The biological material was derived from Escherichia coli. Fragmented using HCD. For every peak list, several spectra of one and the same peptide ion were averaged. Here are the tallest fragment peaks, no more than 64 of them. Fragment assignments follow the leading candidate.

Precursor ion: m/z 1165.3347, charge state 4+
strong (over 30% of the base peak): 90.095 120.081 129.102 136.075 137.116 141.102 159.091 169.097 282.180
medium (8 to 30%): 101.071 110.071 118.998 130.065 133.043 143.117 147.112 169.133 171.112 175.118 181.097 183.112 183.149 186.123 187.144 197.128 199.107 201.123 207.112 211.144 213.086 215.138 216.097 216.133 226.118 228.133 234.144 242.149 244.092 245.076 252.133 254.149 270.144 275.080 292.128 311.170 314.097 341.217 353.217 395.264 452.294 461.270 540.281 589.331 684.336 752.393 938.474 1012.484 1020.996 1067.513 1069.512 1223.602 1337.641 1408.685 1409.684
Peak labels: 101.07 = immonium Q, 120.08 = immonium F, 129.10 = y1-H2O, 133.04 = immonium C(cam), 136.08 = immonium Y, 147.11 = y1, 159.09 = immonium W, 199.11 = b2-NH3, 216.10 = int(SGA), 216.13 = b2, 234.14 = y2, 252.13 = int(PAT-H2O), 270.14 = int(PAT), 282.18 = int(PAI), 311.17 = int(NVP), 395.26 = int(PAIL), 461.27 = y4, 540.28 = b5-NH3, 589.33 = y5, 752.39 = y6, 938.47 = y7, 1012.48 = b20-NH3²⁺, 1021.00 = b20²⁺, 1067.51 = y8, 1223.60 = y10, 1337.64 = y11, 1408.69 = y12, 1409.68 = y12 M+1
Likeliest peptide: SKPPFPATSGAWGKPTCVNNVETLC[Carbamidomethyl]NVPAILANGVEWYQNISK
Confidence in the match: 0.90
Alternative assignments: -
Mods: carbamidomethylation on C25 | Calculated monoisotopic mass: 4657.3098 Da | Matched intensity: 49% | Backbone bonds with an ion: 12 of 42 | Protein's organism: Escherichia coli | Residues the ladder does not order: S1-K2, P3-N20, V21-L31, G34-V35, N40-I41